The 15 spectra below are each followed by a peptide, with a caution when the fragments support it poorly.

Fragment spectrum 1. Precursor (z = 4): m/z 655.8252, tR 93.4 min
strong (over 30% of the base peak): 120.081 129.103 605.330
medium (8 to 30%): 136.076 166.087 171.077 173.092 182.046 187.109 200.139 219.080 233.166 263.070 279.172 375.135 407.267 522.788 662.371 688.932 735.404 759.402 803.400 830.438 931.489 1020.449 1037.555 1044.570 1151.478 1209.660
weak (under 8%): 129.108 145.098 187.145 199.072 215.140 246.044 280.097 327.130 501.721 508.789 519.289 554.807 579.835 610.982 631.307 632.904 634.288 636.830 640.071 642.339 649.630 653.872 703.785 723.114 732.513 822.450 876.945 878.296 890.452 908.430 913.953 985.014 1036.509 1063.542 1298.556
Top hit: DM[Oxidation]QLSRDGTMFITASKDQTAKLF
Match confidence: 98%
Mods: oxidation on M2
Chemical formula: C112H182N30O38S2
Precursor error: +1.7 ppm
Explained intensity: 34%
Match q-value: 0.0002
Fragment matches: 120.081 imm F | 166.087 y1 | 199.072 b2-64 | 263.070 b2 | 279.172 y2 | 327.130 b3-64 | 407.267 y3 | 501.721 b9-18^2 | 519.289 y9^2 | 554.807 y10^2 | 605.330 y11^2 | 735.404 y13^2 | 822.450 y7 | 1020.449 b9 | 1037.555 y9 | 1151.478 b10 | 1209.660 y11 | 1298.556 b11

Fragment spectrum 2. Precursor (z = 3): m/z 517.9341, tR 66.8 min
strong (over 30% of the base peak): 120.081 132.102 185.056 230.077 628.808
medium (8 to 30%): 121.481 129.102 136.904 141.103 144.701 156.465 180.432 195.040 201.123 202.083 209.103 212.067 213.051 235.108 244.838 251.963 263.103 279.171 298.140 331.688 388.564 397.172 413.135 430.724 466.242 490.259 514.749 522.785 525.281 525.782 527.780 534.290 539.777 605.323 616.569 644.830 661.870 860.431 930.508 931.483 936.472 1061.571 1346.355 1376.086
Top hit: DNLAAHTHKGIDFL
Match confidence: 90%
Mods: none
Chemical formula: C69H106N20O21
Precursor error: -2.4 ppm
Explained intensity: 56%
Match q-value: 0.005
Fragment matches: 120.081 imm F | 132.102 y1 | 202.083 a2 | 209.103 int(AH) | 212.067 b2-18 | 213.051 b2-17 | 230.077 b2 | 235.108 int(DF-28) | 263.103 int(DF) | 279.171 y2 | 397.172 b4-17 | 514.749 b10-17^2 | 525.281 y9-18^2 | 525.782 y9-18^2 M+1 | 534.290 y9^2 | 605.323 y11^2 | 628.808 b12-17^2 | 661.870 y12^2 | 930.508 y8

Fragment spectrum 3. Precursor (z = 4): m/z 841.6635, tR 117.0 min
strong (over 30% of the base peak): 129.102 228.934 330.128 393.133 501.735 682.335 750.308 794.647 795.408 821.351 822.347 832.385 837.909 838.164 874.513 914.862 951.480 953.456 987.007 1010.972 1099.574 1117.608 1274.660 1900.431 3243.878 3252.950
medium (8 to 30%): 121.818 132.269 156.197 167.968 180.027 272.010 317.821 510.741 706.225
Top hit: DYRDAEAKAEEIAAEIENAASSKARIELENG
Match confidence: 60%
Fragment matches: 330.128 int(AEE) | 501.735 b9-18^2 | 510.741 b9^2 | 750.308 b6 | 821.351 b7 | 951.480 y18^2 | 987.007 y19^2 | 1099.574 y10-17 | 1274.660 y12

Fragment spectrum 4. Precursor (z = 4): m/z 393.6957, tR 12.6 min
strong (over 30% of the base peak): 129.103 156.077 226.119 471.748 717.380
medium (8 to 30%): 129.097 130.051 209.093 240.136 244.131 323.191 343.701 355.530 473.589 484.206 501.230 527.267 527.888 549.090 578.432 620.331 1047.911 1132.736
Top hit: DKQEEPQPKKESE
Match confidence: 90%
Mods: none
Chemical formula: C65H106N18O27
Precursor error: +3.9 ppm
Explained intensity: 46%
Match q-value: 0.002
Fragment matches: 130.051 y1-18 | 226.119 b2-18 | 244.131 b2 | 471.748 y8^2 | 484.206 b4-17 | 501.230 b4 | 527.267 y9-18^2 | 620.331 y5 | 717.380 y6

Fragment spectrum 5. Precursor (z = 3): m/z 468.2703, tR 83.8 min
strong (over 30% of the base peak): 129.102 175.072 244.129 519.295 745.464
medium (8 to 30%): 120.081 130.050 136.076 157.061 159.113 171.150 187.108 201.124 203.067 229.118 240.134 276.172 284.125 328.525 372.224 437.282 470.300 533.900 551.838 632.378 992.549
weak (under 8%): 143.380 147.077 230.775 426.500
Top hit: DSVVEKLIFKPQ
Match confidence: 99%
Mods: none
Chemical formula: C65H107N15O19
Precursor error: +1.6 ppm
Explained intensity: 64%
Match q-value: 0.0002
Fragment matches: 120.081 imm F | 130.050 y1-17 | 147.077 y1 | 159.113 int(SV-28) | 175.072 a2 | 187.108 int(SV) | 201.124 int(VE-28) | 203.067 b2 | 229.118 int(VE) | 244.129 y2 | 276.172 int(FK) | 284.125 b3-18 | 372.224 y3 | 437.282 y7^2 | 470.300 int(VEKL) | 519.295 y4 | 632.378 y5 | 745.464 y6

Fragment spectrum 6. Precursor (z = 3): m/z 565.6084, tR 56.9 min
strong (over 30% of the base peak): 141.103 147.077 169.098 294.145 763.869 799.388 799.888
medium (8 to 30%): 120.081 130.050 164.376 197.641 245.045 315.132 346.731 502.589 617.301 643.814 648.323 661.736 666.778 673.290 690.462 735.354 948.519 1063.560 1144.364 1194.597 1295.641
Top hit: PAGSSTMDGLREKAFQ
Match confidence: 99%
Mods: none
Chemical formula: C71H115N21O25S
Precursor error: -3.5 ppm
Explained intensity: 73%
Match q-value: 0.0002
Fragment matches: 120.081 imm F | 130.050 y1-17 | 141.103 a2 | 147.077 y1 | 169.098 b2 | 294.145 y2 | 648.323 y11^2 | 735.354 y13^2 | 763.869 y14^2 | 799.388 y15^2 | 799.888 y15^2 M+1 | 948.519 y8 | 1063.560 y9 | 1194.597 y10 | 1295.641 y11

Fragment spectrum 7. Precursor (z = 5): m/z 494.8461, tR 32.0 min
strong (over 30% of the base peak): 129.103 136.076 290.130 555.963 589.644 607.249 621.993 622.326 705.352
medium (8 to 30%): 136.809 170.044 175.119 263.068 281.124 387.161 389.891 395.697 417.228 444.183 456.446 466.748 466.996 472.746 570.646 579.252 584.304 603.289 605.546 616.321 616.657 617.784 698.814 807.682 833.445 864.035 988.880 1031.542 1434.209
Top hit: DDRGYPTSRNAYLQKGSEKER
Match confidence: 90%
Mods: none
Chemical formula: C103H164N34O37
Precursor error: -2.2 ppm
Explained intensity: 58%
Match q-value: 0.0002
Fragment matches: 136.076 imm Y | 175.119 y1 | 387.161 b3 | 417.228 y7^2 | 444.183 b4 | 472.746 y8-17^2 | 555.963 y14^3 | 579.252 a5 | 589.644 y15^3 | 607.249 b5 | 621.993 y16^3 | 622.326 y16^3 M+1 | 698.814 b12^2 | 705.352 y6 | 833.445 y7

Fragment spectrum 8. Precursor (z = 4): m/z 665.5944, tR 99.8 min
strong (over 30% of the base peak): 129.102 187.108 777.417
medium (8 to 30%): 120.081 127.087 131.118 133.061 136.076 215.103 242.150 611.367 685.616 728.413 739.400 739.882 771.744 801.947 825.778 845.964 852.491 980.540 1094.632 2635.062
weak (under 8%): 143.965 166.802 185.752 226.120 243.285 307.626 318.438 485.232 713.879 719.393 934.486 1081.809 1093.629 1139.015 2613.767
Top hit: DVDPRAC[Carbamidomethyl]VGSFFSKIQIAEKTYK
Match confidence: 90%
Mods: carbamidomethylation on C7
Chemical formula: C119H187N31O36S
Precursor error: +0.3 ppm
Explained intensity: 67%
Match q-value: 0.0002
Fragment matches: 120.081 imm F | 129.102 y1-18 | 136.076 imm Y | 187.108 a2 | 215.103 b2 | 242.150 int(IQ) | 485.232 int(PRAC[Carbamidomethyl]) | 611.367 y10^2 | 728.413 y12^2 | 739.400 y6 | 777.417 y20^3 | 801.947 y13^2 | 852.491 y7 | 980.540 y8 | 1093.629 y9 | 1094.632 y9 M+1

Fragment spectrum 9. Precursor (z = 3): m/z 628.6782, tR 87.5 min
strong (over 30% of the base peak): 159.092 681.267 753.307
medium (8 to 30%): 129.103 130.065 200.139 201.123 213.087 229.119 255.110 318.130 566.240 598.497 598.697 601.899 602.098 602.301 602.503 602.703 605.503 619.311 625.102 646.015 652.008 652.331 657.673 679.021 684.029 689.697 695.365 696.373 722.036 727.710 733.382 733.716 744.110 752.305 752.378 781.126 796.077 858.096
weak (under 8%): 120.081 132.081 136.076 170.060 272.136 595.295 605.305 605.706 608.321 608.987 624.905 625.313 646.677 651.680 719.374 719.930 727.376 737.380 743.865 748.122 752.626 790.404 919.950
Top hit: DLAKATKLLVTHFQPDS
Match confidence: 60%
Fragment matches: 120.081 imm F | 201.123 a2 | 229.119 b2 | 318.130 y3 | 719.930 b13^2

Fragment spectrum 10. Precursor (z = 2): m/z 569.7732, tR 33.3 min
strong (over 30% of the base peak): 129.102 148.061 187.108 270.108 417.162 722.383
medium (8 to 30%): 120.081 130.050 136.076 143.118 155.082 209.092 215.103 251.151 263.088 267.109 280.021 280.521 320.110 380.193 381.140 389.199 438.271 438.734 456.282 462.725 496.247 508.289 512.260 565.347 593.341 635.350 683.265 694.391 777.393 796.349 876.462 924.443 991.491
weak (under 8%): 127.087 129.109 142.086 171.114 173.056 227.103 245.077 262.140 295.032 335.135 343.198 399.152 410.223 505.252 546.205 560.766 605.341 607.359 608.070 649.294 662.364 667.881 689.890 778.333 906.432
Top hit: DVKLHEPGDE
Match confidence: 99%
Mods: none
Chemical formula: C48H75N13O19
Precursor error: +1.4 ppm
Explained intensity: 72%
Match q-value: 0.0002
Fragment matches: 127.087 int(PG-28) | 130.050 y1-18 | 148.061 y1 | 155.082 int(PG) | 173.056 int(GD) | 187.108 a2 | 209.092 int(EP-18) | 215.103 b2 | 227.103 int(EP) | 245.077 y2-18 | 251.151 int(LH) | 263.088 y2 | 267.109 int(HE) | 270.108 int(PGD) | 320.110 y3 | 343.198 b3 | 380.193 int(LHE) | 399.152 y4-18 | 410.223 b7^2 | 417.162 y4 | 438.271 b4-18 | 438.734 b8^2 | 456.282 b4 | 462.725 y8^2 | 496.247 b9^2 | 508.289 int(KLHE) | 512.260 y9^2 | 546.205 y5 | 560.766 precursor-18^2 | 565.347 a5 | 593.341 b5 | 683.265 y6 | 694.391 a6 | 722.383 b6 | 778.333 y7-18 | 796.349 y7 | 876.462 b8 | 906.432 y8-18 | 924.443 y8 | 991.491 b9

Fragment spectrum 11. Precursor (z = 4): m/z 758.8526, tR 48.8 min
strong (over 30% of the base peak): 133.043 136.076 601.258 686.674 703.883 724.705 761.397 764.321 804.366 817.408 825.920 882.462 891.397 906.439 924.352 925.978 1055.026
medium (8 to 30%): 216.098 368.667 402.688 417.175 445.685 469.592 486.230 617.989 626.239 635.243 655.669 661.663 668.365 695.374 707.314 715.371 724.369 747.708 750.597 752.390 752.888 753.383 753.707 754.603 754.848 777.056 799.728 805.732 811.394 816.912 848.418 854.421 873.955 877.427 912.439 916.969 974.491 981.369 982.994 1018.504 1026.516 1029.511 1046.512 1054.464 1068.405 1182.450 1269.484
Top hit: DRVDDYC[Carbamidomethyl]GSNSLEDAGENTKRRRTAF
Match confidence: 90%
Mods: carbamidomethylation on C7
Chemical formula: C122H194N42O47S
Precursor error: +0.4 ppm
Explained intensity: 62%
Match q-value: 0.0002
Fragment matches: 133.043 imm C(cam) | 136.076 imm Y | 216.098 int(NT) | 469.592 y12^3 | 486.230 b4 | 601.258 b5 | 626.239 b11-18^2 | 635.243 b11^2 | 655.669 y17^3 | 668.365 y11^2 | 695.374 y12-17^2 | 703.883 y12^2 | 752.390 y13-18^2 | 752.888 y13-17^2 | 761.397 y13^2 | 764.321 b6 | 816.912 y14-18^2 | 817.408 y14-17^2 | 825.920 y14^2 | 873.955 y15-17^2 | 882.462 y15^2 | 916.969 y16-18^2 | 924.352 b7 | 925.978 y16^2 | 974.491 y17-17^2 | 981.369 b8 | 982.994 y17^2 | 1026.516 y18^2 | 1046.512 y19-17^2 | 1055.026 y19^2 | 1068.405 b9 | 1182.450 b10 | 1269.484 b11

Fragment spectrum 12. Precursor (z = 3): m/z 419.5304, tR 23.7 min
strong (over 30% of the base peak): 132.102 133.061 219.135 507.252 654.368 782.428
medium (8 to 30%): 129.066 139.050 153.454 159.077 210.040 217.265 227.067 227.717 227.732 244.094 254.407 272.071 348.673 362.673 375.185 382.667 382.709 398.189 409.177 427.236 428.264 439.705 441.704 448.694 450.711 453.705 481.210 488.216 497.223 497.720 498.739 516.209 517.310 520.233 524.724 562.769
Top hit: DQC[Carbamidomethyl]AQHRAASL
Match confidence: 99%
Mods: carbamidomethylation on C3
Chemical formula: C49H81N19O18S
Precursor error: -2.7 ppm
Explained intensity: 46%
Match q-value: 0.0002
Fragment matches: 132.102 y1 | 159.077 int(AS) | 219.135 y2 | 227.067 b2-17 | 244.094 b2 | 382.709 y7-18^2 | 427.236 y8^2 | 448.694 b7^2 | 498.739 y9-17^2 | 507.252 y9^2 | 517.310 y5 | 562.769 y10-17^2 | 654.368 y6 | 782.428 y7

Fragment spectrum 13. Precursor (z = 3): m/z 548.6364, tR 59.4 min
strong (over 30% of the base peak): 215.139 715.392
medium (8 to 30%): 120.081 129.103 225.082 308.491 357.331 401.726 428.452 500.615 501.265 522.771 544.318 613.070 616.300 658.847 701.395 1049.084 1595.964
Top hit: DRSEKLTVDSGKLPV
Match confidence: 90%
Mods: none
Chemical formula: C70H122N20O25
Precursor error: -1.0 ppm
Explained intensity: 47%
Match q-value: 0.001
Fragment matches: 215.139 y2 | 522.771 b9^2 | 616.300 b5 | 658.847 b12^2 | 715.392 y7

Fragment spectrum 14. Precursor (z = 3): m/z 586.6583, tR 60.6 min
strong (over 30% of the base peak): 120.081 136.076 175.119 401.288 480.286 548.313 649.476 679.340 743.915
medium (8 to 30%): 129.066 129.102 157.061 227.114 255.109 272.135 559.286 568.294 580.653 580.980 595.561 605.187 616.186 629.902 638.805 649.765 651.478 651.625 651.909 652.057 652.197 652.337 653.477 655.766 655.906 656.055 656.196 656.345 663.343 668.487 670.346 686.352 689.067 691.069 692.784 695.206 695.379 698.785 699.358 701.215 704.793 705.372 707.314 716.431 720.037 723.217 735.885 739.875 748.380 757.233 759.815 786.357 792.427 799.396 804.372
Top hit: DRPTLSESRTVDILR
Match confidence: 99%
Mods: none
Chemical formula: C73H128N24O26
Precursor error: +5.6 ppm
Explained intensity: 40%
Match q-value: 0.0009
Fragment matches: 175.119 y1 | 255.109 b2-17 | 272.135 b2 | 401.288 y3 | 480.286 y8^2 | 548.313 y14^3 | 580.653 precursor-18^3 | 580.980 precursor-17^3 | 652.337 b6-18 | 670.346 b6 | 679.340 b12^2 | 716.431 y6 | 735.885 b13^2 | 743.915 y13^2 | 792.427 b14^2 | 799.396 b7

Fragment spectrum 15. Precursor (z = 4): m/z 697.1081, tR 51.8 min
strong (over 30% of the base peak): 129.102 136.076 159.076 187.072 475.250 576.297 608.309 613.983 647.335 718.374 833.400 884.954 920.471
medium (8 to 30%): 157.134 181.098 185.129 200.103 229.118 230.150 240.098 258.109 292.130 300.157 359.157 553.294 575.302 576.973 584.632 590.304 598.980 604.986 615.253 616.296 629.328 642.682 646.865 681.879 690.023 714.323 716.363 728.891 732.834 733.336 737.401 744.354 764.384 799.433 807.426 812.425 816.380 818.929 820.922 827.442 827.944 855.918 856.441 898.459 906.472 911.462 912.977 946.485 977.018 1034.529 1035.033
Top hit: DAYQHVKQAKKDDLQAIDAATKEQA
Match confidence: 99%
Mods: none
Chemical formula: C119H193N35O42
Precursor error: -0.3 ppm
Explained intensity: 66%
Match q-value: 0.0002
Fragment matches: 136.076 imm Y | 157.134 int(AI-28) | 159.076 a2 | 185.129 int(AI) | 187.072 b2 | 200.103 y2-18 | 229.118 int(DL) | 230.150 int(TK) | 240.098 int(EQ-18) | 258.109 int(EQ) | 292.130 int(YQ) | 300.157 int(AID) | 359.157 int(KDD) | 475.250 y4 | 576.297 y5 | 590.304 b15^3 | 613.983 b16^3 | 615.253 b5 | 629.328 y6-18 | 647.335 y6 | 690.023 b18^3 | 714.323 b6 | 718.374 y7 | 764.384 b13^2 | 816.380 y8-17 | 820.922 b14^2 | 833.400 y8 | 884.954 b15^2 | 911.462 b16-18^2 | 920.471 b16^2 | 946.485 y9 | 977.018 b17^2 | 1034.529 b18^2 | 1035.033 b18^2 M+1

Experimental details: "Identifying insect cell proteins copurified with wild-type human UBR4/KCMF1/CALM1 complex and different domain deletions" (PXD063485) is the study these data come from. The sample is from Trichoplusia ni. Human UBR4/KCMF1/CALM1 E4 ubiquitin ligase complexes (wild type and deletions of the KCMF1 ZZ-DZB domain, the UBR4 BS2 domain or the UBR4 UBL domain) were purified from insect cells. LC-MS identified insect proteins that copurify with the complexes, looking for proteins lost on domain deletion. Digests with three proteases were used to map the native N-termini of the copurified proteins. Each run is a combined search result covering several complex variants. Sample details: strain: High Five cells; material: purified recombinant human UBR4/KCMF1/CALM1 complex with copurified insect proteins; extract: HisTrap affinity and size-exclusion purification. For digestion, Asp-N was used. Mass spectrometer Orbitrap Exploris 480, fragmentation HCD.